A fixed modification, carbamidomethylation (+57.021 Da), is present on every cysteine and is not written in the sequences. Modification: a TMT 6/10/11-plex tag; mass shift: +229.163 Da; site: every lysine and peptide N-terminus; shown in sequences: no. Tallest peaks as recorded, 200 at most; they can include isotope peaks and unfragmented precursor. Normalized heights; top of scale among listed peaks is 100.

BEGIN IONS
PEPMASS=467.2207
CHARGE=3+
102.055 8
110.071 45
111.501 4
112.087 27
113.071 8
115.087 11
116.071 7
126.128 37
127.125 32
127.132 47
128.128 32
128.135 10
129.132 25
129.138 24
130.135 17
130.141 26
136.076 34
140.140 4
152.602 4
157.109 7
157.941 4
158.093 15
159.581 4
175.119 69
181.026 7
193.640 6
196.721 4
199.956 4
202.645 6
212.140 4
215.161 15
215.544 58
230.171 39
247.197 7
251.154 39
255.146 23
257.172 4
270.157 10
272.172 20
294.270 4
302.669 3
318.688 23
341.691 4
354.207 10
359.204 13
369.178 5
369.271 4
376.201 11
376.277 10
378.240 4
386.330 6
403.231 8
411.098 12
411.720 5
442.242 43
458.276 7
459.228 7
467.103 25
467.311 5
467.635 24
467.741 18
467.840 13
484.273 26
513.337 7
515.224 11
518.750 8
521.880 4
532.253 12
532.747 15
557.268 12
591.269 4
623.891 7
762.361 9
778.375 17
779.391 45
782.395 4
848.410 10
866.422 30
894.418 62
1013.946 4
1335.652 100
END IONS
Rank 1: RDYDDM[Oxidation]SPR
Confidence: very strong
Close rivals: none
Modified residues: oxidation on M6; Elemental formula: C54[13C]4H91N16[15N]O21S; Monoisotopic mass: 1398.6401 Da; Mass error: +0.1 ppm; Share of listed intensity explained: 55%; Bond coverage: 7 of 8; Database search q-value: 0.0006; Protein: Heterogeneous nuclear ribonucleoprotein K (HNRNPK, P61978); Residues: 278-286; Species: Homo sapiens; Neutral mass: 1398.640 Da
Fragment ions:
* 112.087 = Imm-R-NH3
* 126.128 = tag reporter
* 127.125 = tag reporter
* 127.132 = tag reporter
* 128.128 = tag reporter
* 128.135 = tag reporter
* 129.132 = tag reporter
* 129.138 = tag reporter
* 130.135 = tag reporter
* 130.141 = tag reporter
* 136.076 = Imm-Y
* 157.109 = y1-H2O
* 158.093 = y1-NH3
* 175.119 = y1
* 193.640 = b1^2+
* 230.171 = whole tag
* 251.154 = b2^2+
* 255.146 = y2-NH3
* 272.172 = y2
* 359.204 = y3
* 442.242 = y4-CH4SO
* 484.273 = b2-NH3
* 557.268 = y5-CH4SO
* 762.361 = b4-NH3
* 779.391 = b4
* 866.422 = a5
* 894.418 = b5

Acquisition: The origin of the sample is Homo sapiens. Sample conditions: strain: iPSC line with NKX2-1 GFP and SFTPC tdTomato reporters; material: iPSC-derived alveolar epithelial type 2 cells; genotype: doxycycline-inducible KRAS G12D in AAVS1; extract: whole proteome; tmt mix: doxycycline vs vehicle. The proteins were cleaved with trypsin. The experiment used Q Exactive HF-X as its mass spectrometer. The software merged each recognised isotope cluster into one peak at charge 1.